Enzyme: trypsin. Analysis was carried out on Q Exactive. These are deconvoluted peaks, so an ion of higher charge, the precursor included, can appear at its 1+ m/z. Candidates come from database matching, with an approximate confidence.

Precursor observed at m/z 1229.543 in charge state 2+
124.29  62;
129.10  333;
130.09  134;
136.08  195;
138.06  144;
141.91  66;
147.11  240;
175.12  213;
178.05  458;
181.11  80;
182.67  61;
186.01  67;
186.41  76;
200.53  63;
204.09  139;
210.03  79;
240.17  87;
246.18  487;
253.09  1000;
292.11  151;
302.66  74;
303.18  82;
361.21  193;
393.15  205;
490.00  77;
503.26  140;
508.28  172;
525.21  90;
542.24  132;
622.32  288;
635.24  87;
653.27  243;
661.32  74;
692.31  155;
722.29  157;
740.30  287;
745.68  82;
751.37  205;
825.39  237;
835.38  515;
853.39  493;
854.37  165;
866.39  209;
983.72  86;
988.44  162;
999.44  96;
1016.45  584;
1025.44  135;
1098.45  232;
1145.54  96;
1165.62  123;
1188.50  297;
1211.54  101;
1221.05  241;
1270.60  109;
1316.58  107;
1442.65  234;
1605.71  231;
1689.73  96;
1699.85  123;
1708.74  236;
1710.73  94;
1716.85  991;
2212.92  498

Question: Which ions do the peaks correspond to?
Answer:
y1 147.11
y2 246.18
y3 361.21
y4 508.28
y5 622.32
y6 751.37
y7 866.39
y10 1270.60
y12 1442.65
y13 1605.71
b2 253.09
b6 525.21
b7 653.27
b8 740.30
b9 853.39
b10 1016.45
b12 1188.50
b13 1316.58
b16++ 854.37
b20 2212.92
y1-H2O 129.10
y1-NH3 130.09
b3-H2O 292.11
b4-H2O 393.15
b8-H2O 722.29
b9-H2O 835.38
b16-H2O 1689.73
b20-NH3++ 1098.45
a9 825.39
parent-NH3++ 1221.05
Y immonium 136.08

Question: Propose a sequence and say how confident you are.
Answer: HDGTGGQSIYGDKFEDENFDVK (firm, 99%)

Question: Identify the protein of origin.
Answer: E3 SUMO-protein ligase RanBP2 (RANBP2, P49792), residues 3130 to 3151.

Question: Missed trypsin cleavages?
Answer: The missed-cleavage count is 1, with no cut after K13.